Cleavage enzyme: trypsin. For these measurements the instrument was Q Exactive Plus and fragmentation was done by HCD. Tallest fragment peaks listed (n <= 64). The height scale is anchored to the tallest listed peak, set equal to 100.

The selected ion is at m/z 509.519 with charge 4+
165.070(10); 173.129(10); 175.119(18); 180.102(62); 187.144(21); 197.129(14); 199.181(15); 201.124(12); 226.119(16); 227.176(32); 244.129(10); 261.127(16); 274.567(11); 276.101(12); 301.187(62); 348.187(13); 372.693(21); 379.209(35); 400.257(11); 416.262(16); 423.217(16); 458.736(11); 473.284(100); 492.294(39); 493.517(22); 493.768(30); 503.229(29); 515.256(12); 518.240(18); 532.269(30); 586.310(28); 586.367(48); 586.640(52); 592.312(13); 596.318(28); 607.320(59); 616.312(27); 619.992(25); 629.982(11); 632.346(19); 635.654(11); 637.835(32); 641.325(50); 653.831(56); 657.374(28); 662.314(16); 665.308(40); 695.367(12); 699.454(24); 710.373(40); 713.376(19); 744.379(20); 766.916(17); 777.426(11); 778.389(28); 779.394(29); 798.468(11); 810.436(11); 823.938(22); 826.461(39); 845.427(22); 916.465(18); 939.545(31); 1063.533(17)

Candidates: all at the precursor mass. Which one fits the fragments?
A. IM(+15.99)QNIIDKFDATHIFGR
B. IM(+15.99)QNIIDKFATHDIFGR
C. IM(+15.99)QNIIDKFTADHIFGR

Option: B; peptide: IM(+15.99)QNIIDKFATHDIFGR. Count the b and y ions that match: 18 for A, 23 for B and 20 for C.

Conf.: 99%
Fragment ions:
y1 175.12
y3 379.21
y4 492.29
y5 607.32
y6 744.38
y6²⁺ 372.69
y7 845.43
y7²⁺ 423.22
y8 916.47
y8²⁺ 458.74
y9 1063.53
y9²⁺ 532.27
y10²⁺ 596.32
y11²⁺ 653.83
y12²⁺ 710.37
y13²⁺ 766.92
y14²⁺ 823.94
y15³⁺ 592.31
y16³⁺ 641.33
b2 261.13
b4 503.23
b5 616.31
b13³⁺ 515.26
b2-CH4SO 197.13
precursor-CH4SO⁴⁺ 493.52
precursor-CH4SO⁴⁺ isotope 493.77